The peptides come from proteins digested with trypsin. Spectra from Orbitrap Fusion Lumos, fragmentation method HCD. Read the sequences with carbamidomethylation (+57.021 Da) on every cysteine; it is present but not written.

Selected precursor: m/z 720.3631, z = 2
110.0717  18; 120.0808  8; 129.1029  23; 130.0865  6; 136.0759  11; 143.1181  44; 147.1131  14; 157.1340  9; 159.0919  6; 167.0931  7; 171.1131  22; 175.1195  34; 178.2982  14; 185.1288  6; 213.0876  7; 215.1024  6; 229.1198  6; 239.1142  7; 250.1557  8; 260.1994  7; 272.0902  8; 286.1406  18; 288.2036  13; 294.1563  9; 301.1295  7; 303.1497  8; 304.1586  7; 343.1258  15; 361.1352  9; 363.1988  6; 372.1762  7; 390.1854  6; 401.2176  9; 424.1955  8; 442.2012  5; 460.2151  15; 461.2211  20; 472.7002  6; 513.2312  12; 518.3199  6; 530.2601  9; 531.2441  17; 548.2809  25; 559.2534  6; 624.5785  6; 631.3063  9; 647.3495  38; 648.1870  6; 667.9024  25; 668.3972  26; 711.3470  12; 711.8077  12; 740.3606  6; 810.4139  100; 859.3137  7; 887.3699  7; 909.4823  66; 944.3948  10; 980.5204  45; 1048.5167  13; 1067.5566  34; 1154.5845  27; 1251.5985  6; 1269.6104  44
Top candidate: AVDSSAVYVNASTR
Probability: 0.99
Modified residues: none | Molecular formula: C60H98N18O23 | Backbone bonds with an ion: 10 of 13 | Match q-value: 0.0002 | Neutral mass: 1438.712 Da
Peak identities:
m/z 175.1195: y1
m/z 363.1988: y3
m/z 548.2809: y5
m/z 647.3495: y6
m/z 810.4139: y7
m/z 909.4823: y8
m/z 980.5204: y9
m/z 1067.5566: y10
m/z 1154.5845: y11
m/z 1269.6104: y12
m/z 171.1131: b2
m/z 286.1406: b3
m/z 531.2441: b6
m/z 1251.5985: y12-H2O
m/z 513.2312: b6-H2O
m/z 143.1181: a2
m/z 215.1024: VD internal
m/z 361.1352: DSSA internal
m/z 136.0759: imm. Y